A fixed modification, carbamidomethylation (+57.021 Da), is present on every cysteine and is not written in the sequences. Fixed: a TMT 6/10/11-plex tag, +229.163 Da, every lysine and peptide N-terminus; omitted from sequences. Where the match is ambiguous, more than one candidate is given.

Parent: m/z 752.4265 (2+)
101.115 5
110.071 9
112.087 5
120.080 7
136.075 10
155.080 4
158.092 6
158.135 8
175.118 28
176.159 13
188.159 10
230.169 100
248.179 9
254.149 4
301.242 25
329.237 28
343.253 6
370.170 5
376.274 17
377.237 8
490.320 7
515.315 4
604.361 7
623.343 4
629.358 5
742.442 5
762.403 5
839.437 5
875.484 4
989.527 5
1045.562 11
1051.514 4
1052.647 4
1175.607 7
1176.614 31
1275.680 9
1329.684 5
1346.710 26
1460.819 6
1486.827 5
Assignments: 112.087 is imm(R-NH3), 158.092 is y1-NH3, 175.118 is y1, 230.169 is intact tag, 301.242 is a1, 329.237 is b1, 515.315 is b2, 629.358 is b3, 742.442 is b4, 762.403 is y8, 875.484 is y9, 989.527 is y10, 1175.607 is y11
Peptide candidates:
* VWNLTSGGLATR (confidence 90%)
PTMs: only the fixed ones; Elemental formula: C64[13C]4H111N18[15N]O19; Mass error: -1.6 ppm; Matched intensity: 49%; Bond coverage: 5 of 11; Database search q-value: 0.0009; Precursor neutral mass: 1502.838 Da; Order taken from the database: T5-T11

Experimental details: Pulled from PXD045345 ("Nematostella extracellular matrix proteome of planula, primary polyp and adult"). Sample organism: Nematostella vectensis. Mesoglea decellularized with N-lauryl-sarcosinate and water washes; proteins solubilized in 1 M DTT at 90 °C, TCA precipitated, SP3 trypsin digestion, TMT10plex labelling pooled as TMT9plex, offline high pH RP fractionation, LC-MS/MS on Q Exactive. Sample details: material: decellularized mesoglea (extracellular matrix). The peptides result from digestion with trypsin. Source instrument: Q Exactive.